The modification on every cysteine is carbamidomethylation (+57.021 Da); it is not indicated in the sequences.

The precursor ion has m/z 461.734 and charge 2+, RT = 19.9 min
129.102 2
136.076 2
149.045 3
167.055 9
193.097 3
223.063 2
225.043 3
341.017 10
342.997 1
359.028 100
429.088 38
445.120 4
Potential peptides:
  GYQEINAK: 0.60
Measured neutral mass: 921.453 Da
Peak assignments:
  129.102 y1-H2O+
  136.076 Y immonium
  193.097 a2+

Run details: Species of origin: Phaffia rhodozyma. Sample details: strain: CBS 6938; genotype: wild type; material: cells; time: 12 h culture; extract: K-ε-GG ubiquitin remnant peptide enrichment. Proteolysis was carried out with trypsin. Mass spectrometer Q Exactive HF-X, fragmentation HCD.